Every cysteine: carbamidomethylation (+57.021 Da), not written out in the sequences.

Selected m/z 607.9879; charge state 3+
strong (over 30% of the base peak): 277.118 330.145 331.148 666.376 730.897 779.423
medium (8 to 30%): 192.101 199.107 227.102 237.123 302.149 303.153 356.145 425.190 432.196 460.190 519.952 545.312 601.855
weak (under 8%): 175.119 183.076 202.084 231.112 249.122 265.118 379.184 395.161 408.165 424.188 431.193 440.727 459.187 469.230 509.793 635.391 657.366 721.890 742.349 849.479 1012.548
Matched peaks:
  175.119 y1
  509.793 y9^2
  545.312 y10^2
  601.855 y11^2
  666.376 y12^2
  730.897 y13^2
  779.423 y14^2
  519.952 y14^3
  265.118 b2
  657.366 y12-H2O^2
  721.890 y13-H2O^2
  237.123 a2
  356.145 int PEE
  469.230 int PEEI
Leading candidate: YTPEEIAMATVTALRR [0.90]
Formula: C79H132N22O25S
Calculated monoisotopic mass: 1820.9455 Da
Error: -2.0 ppm
Matched intensity: 43%
Bonds covered: 7 of 15
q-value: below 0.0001
From protein: Fructose-bisphosphate aldolase C (ALDOC, P09972)
Stretches of unproven order: Y1-T2, M8-R15

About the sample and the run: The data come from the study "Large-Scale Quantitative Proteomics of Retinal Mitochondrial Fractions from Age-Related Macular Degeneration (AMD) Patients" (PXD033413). The sample originates from Homo sapiens. Conditions of this sample: material: retinal pigment epithelium, organelle-enriched fraction; clinical group: early AMD (Minnesota Grading System stage 2). Peptides were produced with trypsin as the protease. The spectra were recorded on Orbitrap Fusion Lumos.